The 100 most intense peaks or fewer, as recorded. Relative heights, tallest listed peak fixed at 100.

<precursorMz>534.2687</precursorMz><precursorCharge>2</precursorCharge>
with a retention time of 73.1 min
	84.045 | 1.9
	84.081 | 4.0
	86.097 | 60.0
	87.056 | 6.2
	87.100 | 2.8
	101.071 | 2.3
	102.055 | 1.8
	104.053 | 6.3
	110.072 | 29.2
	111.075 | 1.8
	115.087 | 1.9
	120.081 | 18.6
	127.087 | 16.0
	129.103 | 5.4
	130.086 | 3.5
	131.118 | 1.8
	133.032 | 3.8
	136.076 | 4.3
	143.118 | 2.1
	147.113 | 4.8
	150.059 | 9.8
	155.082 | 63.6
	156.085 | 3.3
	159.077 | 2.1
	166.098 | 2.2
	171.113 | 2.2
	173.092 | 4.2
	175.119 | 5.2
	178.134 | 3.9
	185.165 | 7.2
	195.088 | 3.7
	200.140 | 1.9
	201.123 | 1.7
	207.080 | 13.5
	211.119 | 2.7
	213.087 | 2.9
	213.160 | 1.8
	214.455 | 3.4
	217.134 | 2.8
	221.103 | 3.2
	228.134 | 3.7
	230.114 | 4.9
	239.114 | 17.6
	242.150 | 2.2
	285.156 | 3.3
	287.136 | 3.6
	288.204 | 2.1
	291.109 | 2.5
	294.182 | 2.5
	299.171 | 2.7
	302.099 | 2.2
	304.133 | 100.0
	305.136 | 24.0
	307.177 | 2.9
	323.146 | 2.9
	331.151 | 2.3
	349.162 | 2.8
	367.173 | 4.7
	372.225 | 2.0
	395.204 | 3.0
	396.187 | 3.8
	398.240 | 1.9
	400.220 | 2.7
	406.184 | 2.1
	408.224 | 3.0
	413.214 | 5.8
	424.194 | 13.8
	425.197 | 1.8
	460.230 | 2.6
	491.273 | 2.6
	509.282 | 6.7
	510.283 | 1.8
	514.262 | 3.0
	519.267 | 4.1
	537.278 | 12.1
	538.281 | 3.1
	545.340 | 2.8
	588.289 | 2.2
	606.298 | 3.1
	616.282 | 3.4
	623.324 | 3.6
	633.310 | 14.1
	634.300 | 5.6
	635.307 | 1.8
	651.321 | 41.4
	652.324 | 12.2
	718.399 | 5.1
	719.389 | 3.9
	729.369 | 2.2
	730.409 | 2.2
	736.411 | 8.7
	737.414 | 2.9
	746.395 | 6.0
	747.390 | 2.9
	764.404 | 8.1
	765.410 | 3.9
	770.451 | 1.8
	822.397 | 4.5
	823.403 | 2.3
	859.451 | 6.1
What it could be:
1) HTQGLNIPGM, probability 0.99
Calculated monoisotopic mass: 1066.5230 Da; Error: -0.1 ppm; Share of listed intensity explained: 76%; Backbone bonds with an ion: 8 of 9; Protein match: Nucleoid-associated protein SAV0479 (SAV0479, P67262); Residues: 96-105; Species: Staphylococcus aureus; Precursor neutral mass: 1066.523 Da; Order not fixed by the main ion series: H1-T2
Fragment assignments: imm(Q-17) (84.045), imm(L/I) (86.097), imm(N) (87.056), imm(L/I) M+1 (87.100), imm(Q) (101.071), imm(M) (104.053), imm(H) (110.072), imm(H) M+1 (111.075), PG-28 internal (127.087), GL-28 internal (143.118), y(1) (150.059), PG internal (155.082), PG internal M+1 (156.085), GL internal (171.113), LN-28 internal (200.140), y(2) (207.080), a(2) (211.119), b(2)-18 (221.103), LN internal (228.134), TQ internal (230.114), b(2) (239.114), GLN internal (285.156), TQG internal (287.136), QGL internal (299.171), y(3) (304.133), y(3) M+1 (305.136), b(3)-18 (349.162), b(3) (367.173), GLNI internal (398.240), TQGL internal (400.220), b(4)-18 (406.184), QGLN internal (413.214), b(4) (424.194), b(4) M+1 (425.197), a(5) (509.282), a(5) M+1 (510.283), b(5)-18 (519.267), b(5) (537.278), b(5) M+1 (538.281), a(6) (623.324), b(6)-18 (633.310), b(6)-17 (634.300), b(6)-17 M+1 (635.307), b(6) (651.321), b(6) M+1 (652.324), a(7) (736.411), a(7) M+1 (737.414), b(7)-18 (746.395), b(7) (764.404), b(7) M+1 (765.410)

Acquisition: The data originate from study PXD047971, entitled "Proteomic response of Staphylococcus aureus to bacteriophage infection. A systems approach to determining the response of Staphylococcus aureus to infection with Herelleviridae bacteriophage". Species sampled: Staphylococcus aureus. Recorded for this sample: strain: SA191REV (sequence type 239); material: cells; medium: LB. Proteins were digested with trypsin. Instrument for these spectra: Q Exactive HF.